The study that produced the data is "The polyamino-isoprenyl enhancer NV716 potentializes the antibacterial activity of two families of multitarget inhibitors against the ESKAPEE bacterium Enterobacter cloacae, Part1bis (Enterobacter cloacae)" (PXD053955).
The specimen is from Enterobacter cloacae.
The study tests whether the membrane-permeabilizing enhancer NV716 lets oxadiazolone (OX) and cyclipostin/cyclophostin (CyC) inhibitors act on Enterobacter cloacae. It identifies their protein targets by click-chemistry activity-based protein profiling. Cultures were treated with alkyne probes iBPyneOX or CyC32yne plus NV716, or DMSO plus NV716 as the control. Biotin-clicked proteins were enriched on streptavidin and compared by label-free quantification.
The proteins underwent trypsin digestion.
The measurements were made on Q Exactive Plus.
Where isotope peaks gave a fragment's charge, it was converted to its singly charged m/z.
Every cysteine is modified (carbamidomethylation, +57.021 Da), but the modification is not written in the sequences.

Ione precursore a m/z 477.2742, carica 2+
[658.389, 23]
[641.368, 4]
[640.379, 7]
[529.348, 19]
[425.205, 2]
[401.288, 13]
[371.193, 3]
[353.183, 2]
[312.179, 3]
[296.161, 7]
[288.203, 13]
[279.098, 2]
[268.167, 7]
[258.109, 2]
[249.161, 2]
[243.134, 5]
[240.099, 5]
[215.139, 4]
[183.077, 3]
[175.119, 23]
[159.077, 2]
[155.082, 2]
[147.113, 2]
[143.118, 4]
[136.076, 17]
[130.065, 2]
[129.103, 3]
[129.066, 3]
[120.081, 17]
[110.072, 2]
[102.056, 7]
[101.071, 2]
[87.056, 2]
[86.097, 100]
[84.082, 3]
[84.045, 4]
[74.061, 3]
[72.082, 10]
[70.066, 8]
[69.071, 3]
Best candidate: [Gln->pyro-Glu]-QAIEQLIR, probability 0.99
Modifications: cyclisation to pyroglutamate on the N-terminus; Chemical formula: C42H72N12O13; Error: -0.3 ppm; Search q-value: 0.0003; Order taken from the database: Q1-A2
Explained peaks: 175.119 = y1; 288.203 = y2; 401.288 = y3; 529.348 = y4; 658.389 = y5; 183.077 = b2; 296.161 = b3; 425.205 = b4; 640.379 = y5-H2O; 641.368 = y5-NH3; 84.045 = a1; 155.082 = a2; 268.167 = a3; 215.139 = int IE-CO; 240.099 = int EQ-H2O; 243.134 = int IE; 258.109 = int EQ; 353.183 = int IEQ-H2O; 371.193 = int IEQ; 86.097 = immonium L/I; 101.071 = immonium Q; 102.056 = immonium E